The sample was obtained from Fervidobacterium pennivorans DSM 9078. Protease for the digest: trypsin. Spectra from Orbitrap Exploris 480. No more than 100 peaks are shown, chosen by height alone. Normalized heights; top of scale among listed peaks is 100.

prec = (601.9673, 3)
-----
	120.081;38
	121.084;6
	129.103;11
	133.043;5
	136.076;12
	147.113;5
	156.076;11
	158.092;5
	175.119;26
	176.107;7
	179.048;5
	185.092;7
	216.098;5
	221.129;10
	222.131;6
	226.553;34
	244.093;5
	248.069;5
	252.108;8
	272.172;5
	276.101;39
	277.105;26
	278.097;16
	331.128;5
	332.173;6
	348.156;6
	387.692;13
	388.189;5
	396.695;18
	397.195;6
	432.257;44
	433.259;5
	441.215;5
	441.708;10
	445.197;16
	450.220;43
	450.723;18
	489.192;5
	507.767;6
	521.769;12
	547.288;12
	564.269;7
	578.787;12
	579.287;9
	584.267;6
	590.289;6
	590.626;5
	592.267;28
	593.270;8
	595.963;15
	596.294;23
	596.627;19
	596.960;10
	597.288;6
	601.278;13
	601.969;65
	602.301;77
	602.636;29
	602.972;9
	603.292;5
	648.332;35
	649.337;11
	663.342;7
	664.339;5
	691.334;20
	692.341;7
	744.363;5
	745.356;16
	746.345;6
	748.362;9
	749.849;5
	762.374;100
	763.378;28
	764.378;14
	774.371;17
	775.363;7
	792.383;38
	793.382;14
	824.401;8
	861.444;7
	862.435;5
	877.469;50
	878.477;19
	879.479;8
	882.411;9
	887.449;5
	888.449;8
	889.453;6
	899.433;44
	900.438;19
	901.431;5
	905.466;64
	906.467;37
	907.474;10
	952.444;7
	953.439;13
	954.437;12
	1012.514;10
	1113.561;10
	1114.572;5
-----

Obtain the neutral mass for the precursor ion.
1802.880 Da = 3 × (m/z − 1.00728).

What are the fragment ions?
y1	175.12
y4	432.26
y5	547.29
y6	648.33
y7	762.37
y8	899.43
y8++	450.22
y9	1012.51
y10	1113.56
y15++	824.40
b4	445.20
b5	592.27
b6	691.33
b7	792.38
b7++	396.70
b8	905.47
b9++	521.77
b10++	578.79
y1-NH3	158.09
y7-H2O	744.36
y8-NH3	882.41
y8-H2O++	441.22
y8-NH3++	441.71
b7-H2O	774.37
b7-NH3	775.36
b7-H2O++	387.69
b8-H2O	887.45
b14-H2O++	749.85
a5	564.27
a6	663.34
a8	877.47
precursor-H2O+++	595.96
precursor-NH3+++	596.29
precursor+++	601.97
NT internal	216.10
HN internal	252.11
immonium F	120.08
immonium C(cam)	133.04
immonium F iso1	121.08
b7++ iso1	397.20
y4 iso1	433.26
y8++ iso1	450.72
b10++ iso1	579.29
b5 iso1	593.27
precursor-NH3+++ iso1	596.63
precursor-NH3+++ iso2	596.96
precursor+++ iso1	602.30
precursor+++ iso2	602.64
precursor+++ iso3	602.97
y6 iso1	649.34
b6 iso1	692.34
y7 iso1	763.38
y7 iso2	764.38
b7 iso1	793.38
a8 iso1	878.48
a8 iso2	879.48
y8 iso1	900.44
b8 iso1	906.47
b8 iso2	907.47
y10 iso1	1114.57

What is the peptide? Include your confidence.
RAGC(cam)FVTLHNTDGSLR
Est. probability: 99%